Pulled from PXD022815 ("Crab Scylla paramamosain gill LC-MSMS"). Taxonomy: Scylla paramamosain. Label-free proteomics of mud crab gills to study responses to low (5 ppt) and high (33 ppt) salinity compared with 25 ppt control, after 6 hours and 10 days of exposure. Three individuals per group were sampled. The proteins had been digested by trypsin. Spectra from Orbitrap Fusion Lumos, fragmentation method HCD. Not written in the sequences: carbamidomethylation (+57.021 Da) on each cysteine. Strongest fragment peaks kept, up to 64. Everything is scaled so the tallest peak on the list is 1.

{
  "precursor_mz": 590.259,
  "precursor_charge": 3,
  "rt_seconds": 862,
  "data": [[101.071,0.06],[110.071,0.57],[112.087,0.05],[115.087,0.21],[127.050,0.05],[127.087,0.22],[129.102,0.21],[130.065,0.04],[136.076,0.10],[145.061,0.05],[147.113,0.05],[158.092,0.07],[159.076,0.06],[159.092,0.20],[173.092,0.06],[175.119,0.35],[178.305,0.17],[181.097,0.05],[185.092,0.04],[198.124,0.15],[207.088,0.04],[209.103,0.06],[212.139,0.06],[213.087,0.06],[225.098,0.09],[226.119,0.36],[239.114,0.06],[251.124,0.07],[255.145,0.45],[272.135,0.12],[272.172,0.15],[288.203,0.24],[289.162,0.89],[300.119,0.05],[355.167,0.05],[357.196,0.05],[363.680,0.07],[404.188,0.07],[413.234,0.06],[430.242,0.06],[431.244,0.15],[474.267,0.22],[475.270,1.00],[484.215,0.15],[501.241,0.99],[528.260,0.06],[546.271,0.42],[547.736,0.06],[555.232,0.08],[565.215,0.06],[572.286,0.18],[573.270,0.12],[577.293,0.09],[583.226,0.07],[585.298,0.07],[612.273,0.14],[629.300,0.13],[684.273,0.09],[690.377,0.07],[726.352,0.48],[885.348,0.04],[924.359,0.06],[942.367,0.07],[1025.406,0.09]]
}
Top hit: GDWSHTGGSGTPQPDNR
How sure: 99%
Mods: none
Formula: C72H105N25O28
Calculated monoisotopic mass: 1767.7561 Da
Matched intensity: 55%
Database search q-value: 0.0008
From protein: C-type lectin domain-containing protein (O3P69_014617, A0AAW0TXV9)
Position in protein: 209-225
Residues whose order the peaks leave open: G1-H5, G7-S9
Explained peaks: {"501.241": "y4", "289.162": "y2", "110.071": "immonium H", "726.352": "y6", "226.119": "int(PQ)", "175.119": "y1", "159.092": "immonium W", "484.215": "y4-NH3", "198.124": "int(PQ-CO)", "612.273": "y5-NH3", "629.300": "y5", "272.135": "y2-NH3", "225.098": "int(SH)", "684.273": "b6", "1025.406": "b11-H2O", "555.232": "a5", "158.092": "y1-NH3", "583.226": "b5", "251.124": "y4^2", "404.188": "y3", "363.680": "y6^2", "942.367": "b10", "924.359": "b10-H2O", "101.071": "immonium Q", "239.114": "int(HT)", "213.087": "int(PD)", "159.076": "int(TG)", "565.215": "b5-H2O", "112.087": "immonium R-NH3", "145.061": "a2", "355.167": "y6-NH3^2", "885.348": "b9", "207.088": "int(SH-H2O)", "185.092": "int(PD-CO)"}